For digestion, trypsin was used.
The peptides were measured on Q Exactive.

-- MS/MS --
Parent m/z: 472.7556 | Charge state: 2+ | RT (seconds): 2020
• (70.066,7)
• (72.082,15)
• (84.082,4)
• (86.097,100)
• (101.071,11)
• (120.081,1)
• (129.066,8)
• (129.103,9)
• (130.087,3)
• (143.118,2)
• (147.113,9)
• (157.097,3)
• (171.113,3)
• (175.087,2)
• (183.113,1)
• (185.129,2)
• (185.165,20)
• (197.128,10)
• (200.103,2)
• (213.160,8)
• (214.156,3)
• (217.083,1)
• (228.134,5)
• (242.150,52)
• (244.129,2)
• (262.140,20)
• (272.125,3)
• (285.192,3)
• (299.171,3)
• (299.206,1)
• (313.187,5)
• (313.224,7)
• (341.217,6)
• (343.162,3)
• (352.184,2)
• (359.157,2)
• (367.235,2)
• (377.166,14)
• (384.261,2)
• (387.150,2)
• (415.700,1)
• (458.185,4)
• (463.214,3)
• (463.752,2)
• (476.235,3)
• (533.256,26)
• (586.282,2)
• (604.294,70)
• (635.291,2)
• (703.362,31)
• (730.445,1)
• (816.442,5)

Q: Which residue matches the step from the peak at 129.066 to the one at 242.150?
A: For a gap of 113.084, the match is leucine or isoleucine (L/I), with residue mass 113.084.

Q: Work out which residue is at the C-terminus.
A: It is lysine (K).

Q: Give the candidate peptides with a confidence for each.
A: GALVAGVDDK
Conf.: 99%

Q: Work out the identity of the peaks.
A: [(72.082, "immonium V"), (84.082, "immonium K-NH3"), (86.097, "immonium L/I"), (101.071, "a2"), (129.066, "b2"), (129.103, "y1-H2O"), (130.087, "y1-NH3"), (143.118, "internal VA-CO"), (147.113, "y1"), (157.097, "internal GV"), (171.113, "internal VA"), (185.129, "internal AL"), (185.165, "internal LV-CO"), (213.160, "internal LV"), (214.156, "a3"), (228.134, "internal VAG"), (242.150, "b3"), (244.129, "y2-H2O"), (262.140, "y2"), (272.125, "internal GVD"), (313.224, "a4"), (341.217, "b4"), (343.162, "internal AGVD"), (352.184, "y7++"), (359.157, "y3-H2O"), (377.166, "y3"), (387.150, "internal GVDD"), (463.752, "precursor-H2O++"), (476.235, "y4"), (533.256, "y5"), (586.282, "y6-H2O"), (604.294, "y6"), (703.362, "y7"), (816.442, "y8")]

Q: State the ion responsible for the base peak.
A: The peak at m/z 86.097 comes from immonium L/I, that is, the immonium ion of leucine or isoleucine.

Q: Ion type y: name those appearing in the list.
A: y1, y2, y3, y4, y5, y6, y7 and y8.